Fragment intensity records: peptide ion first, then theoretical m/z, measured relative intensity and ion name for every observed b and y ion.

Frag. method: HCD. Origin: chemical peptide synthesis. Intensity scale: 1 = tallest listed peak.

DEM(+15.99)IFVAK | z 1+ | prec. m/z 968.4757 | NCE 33
392.112 <1.00> [b3] 505.196 <0.39> [b4] 464.287 <0.24> [y4] 317.218 <0.17> [y3] 652.265 <0.15> [b5] 218.150 <0.13> [y2] 245.077 <0.10> [b2] 147.113 <0.07> [y1]
577.371 <0.06> [y5] 751.333 <0.02> [b6]

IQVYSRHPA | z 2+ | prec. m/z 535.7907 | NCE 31
829.432 <1.00> [y7] 242.150 <0.53> [b2] 730.363 <0.53> [y6] 187.108 <0.41> [y2] 884.474 <0.22> [b7] 957.490 <0.19> [y8] 479.249 <0.18> [y8²⁺] 567.300 <0.15> [y5]
747.415 <0.14> [b6] 415.219 <0.08> [y7²⁺] 341.218 <0.07> [b3] 324.167 <0.06> [y3]

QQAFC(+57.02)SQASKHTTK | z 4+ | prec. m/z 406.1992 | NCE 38
328.162 <1.00> [b3] 147.113 <0.97> [y1] 486.267 <0.90> [y4] 349.208 <0.73> [y3] 248.160 <0.67> [y2] 257.124 <0.65> [b2] 772.431 <0.63> [y7] 701.394 <0.58> [y6]
475.230 <0.32> [b4] 494.265 <0.28> [y9²⁺] 351.201 <0.26> [y6²⁺] 386.719 <0.23> [y7²⁺] 614.362 <0.22> [y5] 574.280 <0.18> [y10²⁺] 243.637 <0.08> [y4²⁺] 987.522 <0.08> [y9]

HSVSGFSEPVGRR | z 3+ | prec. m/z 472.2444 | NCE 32
639.333 <1.00> [y12²⁺] 595.817 <0.47> [y11²⁺] 292.685 <0.40> [y5²⁺] 546.283 <0.27> [y10²⁺] 225.098 <0.24> [b2] 584.363 <0.14> [y5] 175.119 <0.12> [y1] 502.767 <0.07> [y9²⁺]
615.289 <0.05> [b6] 468.220 <0.04> [b5] 388.242 <0.04> [y3] 831.363 <0.03> [b8] 702.321 <0.03> [b7] 324.167 <0.03> [b3] 400.722 <0.03> [y7²⁺] 487.310 <0.02> [y4]
620.807 <0.02> [b12²⁺] 800.437 <0.02> [y7] 357.206 <0.02> [y6²⁺] 474.257 <0.02> [y8²⁺] 1091.559 <0.01> [y10] 411.199 <0.01> [b4] 713.405 <0.01> [y6] 351.664 <0.01> [b7²⁺]
331.220 <0.01> [y2] 1004.527 <0.01> [y9] 244.159 <0.01> [y4²⁺] 947.506 <0.01> [y8] 194.624 <0.01> [y3²⁺] 166.114 <0.01> [y2²⁺]

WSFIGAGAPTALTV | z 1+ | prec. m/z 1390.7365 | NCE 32
601.356 <1.00> [y6] 421.187 <0.23> [b3] 790.388 <0.21> [b8] 219.134 <0.21> [y2] 274.119 <0.20> [b2] 662.330 <0.10> [b6] 719.351 <0.08> [b7] 534.271 <0.07> [b4]
672.393 <0.07> [y7] 332.218 <0.04> [y3] 857.473 <0.04> [y10] 591.293 <0.03> [b5] 1059.526 <0.02> [b11]

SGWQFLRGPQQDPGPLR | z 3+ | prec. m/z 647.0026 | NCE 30
539.330 <1.00> [y5] 740.905 <0.67> [y13²⁺] 804.934 <0.54> [y14²⁺] 667.370 <0.26> [y12²⁺] 331.140 <0.22> [b3] 610.828 <0.14> [y11²⁺] 459.199 <0.09> [b4] 270.169 <0.09> [y5²⁺]
782.416 <0.07> [y7] 175.119 <0.05> [y1] 654.357 <0.05> [y6] 875.452 <0.04> [b7] 606.267 <0.04> [b5] 145.061 <0.03> [b2] 442.277 <0.03> [y4] 1064.548 <0.03> [y10]
932.474 <0.03> [b8] 897.974 <0.03> [y15²⁺] 504.267 <0.03> [y9²⁺] 532.778 <0.03> [y10²⁺] 643.325 <0.02> [b11²⁺] 719.351 <0.02> [b6] 700.839 <0.02> [b12²⁺] 385.256 <0.02> [y3]
579.296 <0.02> [b10²⁺] 910.474 <0.02> [y8] 438.230 <0.01> [b7²⁺] 1400.671 <0.01> [b12] 1157.585 <0.01> [b10] 515.267 <0.01> [b9²⁺] 288.203 <0.01> [y2]

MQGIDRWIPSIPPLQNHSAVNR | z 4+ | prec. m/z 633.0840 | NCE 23
616.828 <1.00> [y11²⁺] 765.413 <0.99> [y14²⁺] 510.611 <0.56> [y14³⁺] 757.410 <0.46> [y20³⁺] 1000.503 <0.31> [b8] 500.755 <0.26> [b8²⁺] 411.555 <0.15> [y11³⁺] 260.106 <0.13> [b2]
887.419 <0.11> [b7] 568.302 <0.10> [y10²⁺] 444.213 <0.10> [b7²⁺] 430.212 <0.07> [b4] 716.886 <0.06> [y13²⁺] 700.708 <0.06> [y18³⁺] 649.340 <0.05> [b11²⁺] 673.370 <0.05> [y12²⁺]
1297.672 <0.05> [b11] 592.798 <0.04> [b10²⁺] 800.096 <0.04> [y21³⁺] 175.119 <0.03> [y1] 1232.649 <0.03> [y11] 549.282 <0.02> [b9²⁺] 1184.588 <0.02> [b10] 683.358 <0.02> [y6]
738.403 <0.02> [y19³⁺] 317.128 <0.01> [b3]

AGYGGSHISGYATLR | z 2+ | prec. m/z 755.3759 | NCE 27
767.405 <1.00> [y7] 743.347 <0.47> [b8] 880.489 <0.45> [y8] 609.815 <0.43> [y12²⁺] 691.347 <0.41> [y13²⁺] 630.263 <0.31> [b7] 1017.548 <0.26> [y9] 680.373 <0.25> [y6]
719.857 <0.17> [y14²⁺] 509.277 <0.14> [y9²⁺] 830.379 <0.13> [b9] 581.304 <0.13> [y11²⁺] 175.119 <0.12> [y1] 552.793 <0.10> [y10²⁺] 460.288 <0.10> [y4] 1218.623 <0.09> [y12]
1050.464 <0.07> [b11] 1104.580 <0.07> [y10] 1161.601 <0.06> [y11] 1121.501 <0.06> [b12] 389.251 <0.06> [y3] 623.351 <0.05> [y5] 493.204 <0.04> [b6] 1335.633 <0.03> [b14]
887.401 <0.03> [b10] 1222.549 <0.03> [b13] 349.151 <0.03> [b4] 288.203 <0.02> [y2] 292.129 <0.02> [b3] 406.172 <0.01> [b5] 525.736 <0.01> [b11²⁺]